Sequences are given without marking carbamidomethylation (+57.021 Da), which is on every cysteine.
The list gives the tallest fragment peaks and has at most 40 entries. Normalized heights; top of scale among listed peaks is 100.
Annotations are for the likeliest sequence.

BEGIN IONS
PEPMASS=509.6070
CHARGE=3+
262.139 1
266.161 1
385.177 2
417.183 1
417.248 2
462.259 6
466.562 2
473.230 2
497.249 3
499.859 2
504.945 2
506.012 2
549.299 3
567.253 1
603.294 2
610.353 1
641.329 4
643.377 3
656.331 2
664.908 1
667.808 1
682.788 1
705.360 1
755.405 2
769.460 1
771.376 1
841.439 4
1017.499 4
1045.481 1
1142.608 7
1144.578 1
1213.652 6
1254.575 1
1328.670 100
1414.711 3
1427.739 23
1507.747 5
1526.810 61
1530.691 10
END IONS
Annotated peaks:
641.329,y5
841.439,y7
1142.608,y9
1213.652,y10
1328.670,y11
1427.739,y12
1144.578,b10
266.161,y2-H2O
656.331,y11-NH3++
705.360,y12-H2O++
755.405,b7-H2O
1526.810,precursor
Call: VVDASK[hydroxyisobutyryl]SIEEVHK
How sure: 85%
Theoretical neutral mass: 1525.7988 Da; Precursor error: +0.3 ppm; Intensity explained: 77%; Bond coverage: 7 of 12; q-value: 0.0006; Source protein: Thymidylate kinase (Dtymk, P97930); Protein positions: 177-189

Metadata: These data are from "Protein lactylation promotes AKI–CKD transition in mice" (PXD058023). The sample is from Mus musculus. Kidney tissue ground in liquid nitrogen and lysed in 8 M urea with deacetylase inhibitors (NAM, TSA). Proteins reduced with DTT, alkylated with iodoacetamide and digested with trypsin. Lactyl-lysine peptides enriched, analysed by LC-MS/MS on a timsTOF Pro. The sample: material: kidney. The proteins were cleaved with trypsin. The instrument used was timsTOF Pro. Where isotope peaks gave a fragment's charge, it was converted to its singly charged m/z.